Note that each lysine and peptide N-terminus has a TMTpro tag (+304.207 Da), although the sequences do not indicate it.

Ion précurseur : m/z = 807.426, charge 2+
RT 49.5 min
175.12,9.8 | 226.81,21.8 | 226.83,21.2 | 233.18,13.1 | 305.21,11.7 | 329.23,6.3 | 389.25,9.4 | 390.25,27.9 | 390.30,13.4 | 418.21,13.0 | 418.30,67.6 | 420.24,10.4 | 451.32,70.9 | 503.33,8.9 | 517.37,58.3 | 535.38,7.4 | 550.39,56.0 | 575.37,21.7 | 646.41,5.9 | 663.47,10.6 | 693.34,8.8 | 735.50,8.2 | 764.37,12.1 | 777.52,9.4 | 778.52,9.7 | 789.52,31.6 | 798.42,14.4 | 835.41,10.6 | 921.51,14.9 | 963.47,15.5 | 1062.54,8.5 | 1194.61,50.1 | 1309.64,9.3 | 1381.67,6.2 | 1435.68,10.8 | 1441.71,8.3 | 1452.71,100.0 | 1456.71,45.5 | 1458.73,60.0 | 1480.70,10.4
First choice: DGSEAAQVYITR
Conf.: firm
Also possible: none found
PTMs: only the fixed ones; Chemical formula: C63[13C]7H113N17[15N]2O24; Calculated mass: 1612.8381 Da; Bonds covered: 8 of 11; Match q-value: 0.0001; Observed mass: 1612.837 Da; Order taken from the database: G2-E4, I10-T11
Explained peaks:
175.12,9.8 "y1" | 226.81,21.8 "n/a" | 226.83,21.2 "n/a" | 233.18,13.1 "n/a" | 305.21,11.7 "whole tag" | 329.23,6.3 "n/a" | 389.25,9.4 "y3" | 390.25,27.9 "n/a" | 390.30,13.4 "n/a" | 418.21,13.0 "n/a" | 418.30,67.6 "n/a" | 420.24,10.4 "b1" | 451.32,70.9 "n/a" | 503.33,8.9 "n/a" | 517.37,58.3 "n/a" | 535.38,7.4 "n/a" | 550.39,56.0 "n/a" | 575.37,21.7 "n/a" | 646.41,5.9 "n/a" | 663.47,10.6 "n/a" | 693.34,8.8 "b4" | 735.50,8.2 "n/a" | 764.37,12.1 "b5" | 777.52,9.4 "n/a" | 778.52,9.7 "n/a" | 789.52,31.6 "n/a" | 798.42,14.4 "precursor-H2O++" | 835.41,10.6 "b6" | 921.51,14.9 "y8" | 963.47,15.5 "b7" | 1062.54,8.5 "b8" | 1194.61,50.1 "y11" | 1309.64,9.3 "n/a" | 1381.67,6.2 "n/a" | 1435.68,10.8 "n/a" | 1441.71,8.3 "n/a" | 1452.71,100.0 "n/a" | 1456.71,45.5 "n/a" | 1458.73,60.0 "n/a" | 1480.70,10.4 "n/a"

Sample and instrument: The peptides come from proteins digested with trypsin. Run on Orbitrap Fusion Lumos.